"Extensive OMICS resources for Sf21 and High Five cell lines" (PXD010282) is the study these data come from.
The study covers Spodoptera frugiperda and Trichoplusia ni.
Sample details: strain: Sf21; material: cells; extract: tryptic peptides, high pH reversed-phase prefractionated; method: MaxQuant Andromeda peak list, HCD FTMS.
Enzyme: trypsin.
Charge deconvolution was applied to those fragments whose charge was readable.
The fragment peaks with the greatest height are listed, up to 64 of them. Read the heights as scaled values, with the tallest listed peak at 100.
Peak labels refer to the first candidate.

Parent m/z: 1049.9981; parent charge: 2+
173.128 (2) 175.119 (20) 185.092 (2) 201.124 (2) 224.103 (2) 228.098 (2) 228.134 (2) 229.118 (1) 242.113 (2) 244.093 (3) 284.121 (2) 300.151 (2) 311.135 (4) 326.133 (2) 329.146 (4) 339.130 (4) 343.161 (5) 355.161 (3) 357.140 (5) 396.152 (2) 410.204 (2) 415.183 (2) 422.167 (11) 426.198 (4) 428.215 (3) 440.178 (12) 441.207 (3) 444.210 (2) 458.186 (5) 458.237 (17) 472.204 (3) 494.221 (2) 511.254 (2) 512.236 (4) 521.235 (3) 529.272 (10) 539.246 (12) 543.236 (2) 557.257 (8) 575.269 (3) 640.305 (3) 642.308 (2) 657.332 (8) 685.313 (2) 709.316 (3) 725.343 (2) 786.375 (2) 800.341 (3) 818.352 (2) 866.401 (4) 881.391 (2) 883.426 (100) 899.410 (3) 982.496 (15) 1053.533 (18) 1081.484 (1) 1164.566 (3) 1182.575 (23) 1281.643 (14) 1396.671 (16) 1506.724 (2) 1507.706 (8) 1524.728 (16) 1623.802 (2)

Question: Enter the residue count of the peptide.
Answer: Peptide length = 20 residues.

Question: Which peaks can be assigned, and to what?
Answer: 173.13 int(TV-CO); 175.12 y1; 201.12 int(TV); 228.13 int(VQ); 229.12 int(VE); 244.09 int(QD); 284.12 int(PAD); 300.15 int(VEA); 311.14 int(EQA-H2O); 329.15 int(EQA); 343.16 int(VQD); 355.16 int(PEQ); 357.14 b4-H2O; 415.18 int(DVEA); 426.20 int(PEQA); 441.21 y4-NH3; 444.21 int(TVQD); 458.19 b5-H2O; 458.24 y4; 472.20 int(QDVE); 529.27 y5; 557.26 b6-H2O; 575.27 b6; 640.31 y6-NH3; 657.33 y6; 685.31 b7-H2O; 786.38 y7; 800.34 b8-H2O; 818.35 b8; 866.40 y8-NH3; 883.43 y8; 899.41 b9-H2O; 982.50 y9; 1053.53 y10; 1164.57 y11-H2O; 1182.58 y11; 1281.64 y12; 1396.67 y13; 1506.72 y14-H2O; 1507.71 y14-NH3; 1524.73 y14; 1623.80 y15

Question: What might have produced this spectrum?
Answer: {"ESGTTVQDVEAVPEQAPADR": "secure, 99%"}